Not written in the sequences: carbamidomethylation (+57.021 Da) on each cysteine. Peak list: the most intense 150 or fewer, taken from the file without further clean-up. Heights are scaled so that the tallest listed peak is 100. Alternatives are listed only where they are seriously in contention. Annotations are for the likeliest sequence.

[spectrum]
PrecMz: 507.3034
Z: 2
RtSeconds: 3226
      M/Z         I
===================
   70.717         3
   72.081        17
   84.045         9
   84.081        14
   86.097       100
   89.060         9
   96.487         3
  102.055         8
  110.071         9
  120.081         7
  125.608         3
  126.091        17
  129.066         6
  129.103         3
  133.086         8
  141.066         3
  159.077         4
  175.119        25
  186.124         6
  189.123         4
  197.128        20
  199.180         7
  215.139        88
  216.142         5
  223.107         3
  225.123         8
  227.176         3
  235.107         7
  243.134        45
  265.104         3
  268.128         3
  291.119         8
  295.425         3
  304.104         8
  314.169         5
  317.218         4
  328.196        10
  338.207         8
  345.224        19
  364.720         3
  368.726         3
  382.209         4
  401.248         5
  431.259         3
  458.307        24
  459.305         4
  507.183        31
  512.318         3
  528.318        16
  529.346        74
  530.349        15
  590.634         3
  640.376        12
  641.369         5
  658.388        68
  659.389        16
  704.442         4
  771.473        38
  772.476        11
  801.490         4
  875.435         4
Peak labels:
y1 +R 175.119
y2 +K[Acetyl] 345.224
y3 +I 458.307
y4 +A 529.346
y5 +E 658.388
y6 +L 771.473
b2 +EL 243.134
y2-NH3 328.196
y4-NH3 512.318
y5-H2O 640.376
b2-H2O 225.123
b3-H2O 338.207
a1 102.055
a2 215.139
internal-LL-CO 199.180
internal-LL 227.176
internal-LEA 314.169
imm. E-H2O 84.045
imm. L/I 86.097
imm. K(ac)-NH3 126.091
a2 iso1 216.142
y4 iso1 530.349
y5 iso1 659.389
y6 iso1 772.476
Call: ELLEAIK[Acetyl]R (prob. 0.99)
Modifications: acetylation on K7
Molecular formula: C45H80N12O14
Calculated monoisotopic mass: 1012.5917 Da
Matched intensity: 72%
Bond coverage: 6 of 7
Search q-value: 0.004
From protein: Superoxide dismutase [Mn], mitochondrial (SOD2, P04179)
Organism: Homo sapiens
Specificity: one end was not made by the enzyme

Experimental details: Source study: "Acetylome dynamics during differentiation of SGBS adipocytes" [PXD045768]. Organism: Homo sapiens. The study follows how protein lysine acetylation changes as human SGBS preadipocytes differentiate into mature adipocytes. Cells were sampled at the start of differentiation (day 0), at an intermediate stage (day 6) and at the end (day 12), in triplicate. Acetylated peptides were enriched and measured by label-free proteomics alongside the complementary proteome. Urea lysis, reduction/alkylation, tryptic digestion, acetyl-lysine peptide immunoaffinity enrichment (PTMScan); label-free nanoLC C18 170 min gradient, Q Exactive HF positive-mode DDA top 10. The sample: strain: SGBS; material: differentiating adipocytes (cells); treatment: adipogenic differentiation; extract: acetyl-lysine immunoaffinity enriched peptides. For digestion, trypsin was used. MS used: Q Exactive HF.